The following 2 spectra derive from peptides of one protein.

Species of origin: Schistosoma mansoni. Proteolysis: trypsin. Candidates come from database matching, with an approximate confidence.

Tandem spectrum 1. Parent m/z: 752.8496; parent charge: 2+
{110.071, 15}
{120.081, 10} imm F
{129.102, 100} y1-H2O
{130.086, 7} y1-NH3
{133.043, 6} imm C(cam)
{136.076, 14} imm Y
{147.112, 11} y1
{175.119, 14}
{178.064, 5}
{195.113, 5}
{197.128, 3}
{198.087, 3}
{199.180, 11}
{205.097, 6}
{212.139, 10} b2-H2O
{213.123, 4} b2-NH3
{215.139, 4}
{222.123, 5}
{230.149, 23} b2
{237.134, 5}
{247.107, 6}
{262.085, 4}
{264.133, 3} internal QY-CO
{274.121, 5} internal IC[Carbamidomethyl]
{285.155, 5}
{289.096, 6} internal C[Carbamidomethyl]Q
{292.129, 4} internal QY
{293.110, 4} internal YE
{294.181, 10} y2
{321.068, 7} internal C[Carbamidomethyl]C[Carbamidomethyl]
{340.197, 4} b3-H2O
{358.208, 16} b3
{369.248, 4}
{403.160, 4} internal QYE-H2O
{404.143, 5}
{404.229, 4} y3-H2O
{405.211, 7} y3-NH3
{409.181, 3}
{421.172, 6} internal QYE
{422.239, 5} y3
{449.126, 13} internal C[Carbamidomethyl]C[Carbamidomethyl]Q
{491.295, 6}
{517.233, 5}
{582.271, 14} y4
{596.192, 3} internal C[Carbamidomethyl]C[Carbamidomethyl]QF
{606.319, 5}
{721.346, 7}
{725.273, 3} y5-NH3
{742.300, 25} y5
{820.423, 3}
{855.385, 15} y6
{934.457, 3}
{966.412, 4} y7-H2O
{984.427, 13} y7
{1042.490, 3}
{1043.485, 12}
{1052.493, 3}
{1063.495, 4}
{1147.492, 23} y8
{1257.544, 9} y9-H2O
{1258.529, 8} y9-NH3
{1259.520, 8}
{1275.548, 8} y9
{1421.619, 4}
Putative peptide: TKQYEIC[Carbamidomethyl]C[Carbamidomethyl]QFK, 99%

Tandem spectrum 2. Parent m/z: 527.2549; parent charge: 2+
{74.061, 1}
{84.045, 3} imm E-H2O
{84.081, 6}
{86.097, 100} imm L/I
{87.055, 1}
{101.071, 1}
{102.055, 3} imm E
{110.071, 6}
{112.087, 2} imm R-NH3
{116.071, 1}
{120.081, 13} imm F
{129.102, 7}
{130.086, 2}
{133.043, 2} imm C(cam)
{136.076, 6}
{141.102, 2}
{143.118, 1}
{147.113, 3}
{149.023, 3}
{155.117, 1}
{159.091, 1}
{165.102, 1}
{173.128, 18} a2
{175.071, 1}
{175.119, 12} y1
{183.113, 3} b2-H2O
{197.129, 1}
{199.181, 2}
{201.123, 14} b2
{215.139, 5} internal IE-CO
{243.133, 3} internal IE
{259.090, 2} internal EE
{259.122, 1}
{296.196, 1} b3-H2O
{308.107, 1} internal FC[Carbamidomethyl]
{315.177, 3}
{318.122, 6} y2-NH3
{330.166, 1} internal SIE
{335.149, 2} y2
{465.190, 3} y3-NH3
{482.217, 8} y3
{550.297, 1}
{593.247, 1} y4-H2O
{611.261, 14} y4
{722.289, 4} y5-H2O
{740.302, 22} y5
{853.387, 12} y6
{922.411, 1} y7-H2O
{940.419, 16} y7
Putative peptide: ISIEEFC[Carbamidomethyl]R, 99%

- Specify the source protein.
  Tegument antigen (A12, P14202).

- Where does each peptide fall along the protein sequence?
  ISIEEFCR (62-69), TKQYEICCQFK (110-120).

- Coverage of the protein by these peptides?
  Together they cover 19 out of 190 residues (10%).